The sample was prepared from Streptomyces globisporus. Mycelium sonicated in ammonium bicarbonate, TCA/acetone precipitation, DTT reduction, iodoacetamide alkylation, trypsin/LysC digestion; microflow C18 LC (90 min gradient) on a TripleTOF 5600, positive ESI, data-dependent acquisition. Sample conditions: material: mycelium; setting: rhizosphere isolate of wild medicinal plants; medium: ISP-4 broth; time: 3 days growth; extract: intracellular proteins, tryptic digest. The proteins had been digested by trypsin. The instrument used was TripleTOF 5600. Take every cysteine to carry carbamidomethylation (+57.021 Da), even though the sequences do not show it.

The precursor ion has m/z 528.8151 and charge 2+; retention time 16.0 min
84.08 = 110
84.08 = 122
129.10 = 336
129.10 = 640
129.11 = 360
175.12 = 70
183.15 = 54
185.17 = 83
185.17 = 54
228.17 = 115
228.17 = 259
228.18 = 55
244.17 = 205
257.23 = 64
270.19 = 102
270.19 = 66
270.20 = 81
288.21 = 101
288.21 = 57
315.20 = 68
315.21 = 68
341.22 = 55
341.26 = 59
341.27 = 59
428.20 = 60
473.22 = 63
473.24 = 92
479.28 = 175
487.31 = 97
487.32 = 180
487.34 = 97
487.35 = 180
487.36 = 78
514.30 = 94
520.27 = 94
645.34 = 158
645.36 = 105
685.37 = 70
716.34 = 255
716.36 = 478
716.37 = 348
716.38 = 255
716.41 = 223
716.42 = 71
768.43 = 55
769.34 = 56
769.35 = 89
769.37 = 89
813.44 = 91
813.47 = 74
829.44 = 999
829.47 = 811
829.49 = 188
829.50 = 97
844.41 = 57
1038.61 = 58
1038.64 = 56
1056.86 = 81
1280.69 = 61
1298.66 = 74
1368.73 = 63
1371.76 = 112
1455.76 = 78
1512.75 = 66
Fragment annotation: {"y2": 244.17, "y3": 315.20, "y6": 514.30, "y7": 645.34, "y8": 716.37, "y9": 829.47, "y10^2+": 479.28, "b2": 228.17, "b3": 341.26, "b9": 813.47, "y1-18": 129.10, "Imm-K-17": 84.08}
Matches:
1) VKIAMGAAAPK: secure, 99%
Modifications: none; Molecular formula: C47H85N13O12S; Matched intensity: 31%; Bond coverage: 7 of 10; Order taken from the database: G6-A8, P10-K11